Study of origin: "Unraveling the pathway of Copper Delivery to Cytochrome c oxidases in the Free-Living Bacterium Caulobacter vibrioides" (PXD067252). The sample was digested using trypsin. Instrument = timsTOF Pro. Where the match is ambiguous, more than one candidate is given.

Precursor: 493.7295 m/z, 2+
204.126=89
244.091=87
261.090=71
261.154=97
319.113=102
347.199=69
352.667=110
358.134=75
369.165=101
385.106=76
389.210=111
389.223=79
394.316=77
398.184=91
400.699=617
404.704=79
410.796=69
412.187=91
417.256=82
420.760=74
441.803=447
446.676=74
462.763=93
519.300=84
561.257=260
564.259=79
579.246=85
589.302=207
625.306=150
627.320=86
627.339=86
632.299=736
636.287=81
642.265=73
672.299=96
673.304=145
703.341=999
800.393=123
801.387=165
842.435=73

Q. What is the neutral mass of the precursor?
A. It comes to 985.444 Da, via (m/z − 1.00728) × 2.

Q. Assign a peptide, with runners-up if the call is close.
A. DAPAAGDQGGK (0.99)

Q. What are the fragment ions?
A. 244.091 = internal DQ, 261.154 = y3, 358.134 = internal GDQG, 389.210 = y4, 400.699 = y9^2, 561.257 = y6, 632.299 = y7, 703.341 = y8, 800.393 = y9

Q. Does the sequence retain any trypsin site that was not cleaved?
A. Missed sites: 0.

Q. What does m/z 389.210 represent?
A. m/z 389.210 is y4: the last 4 residues (QGGK), charge 1+.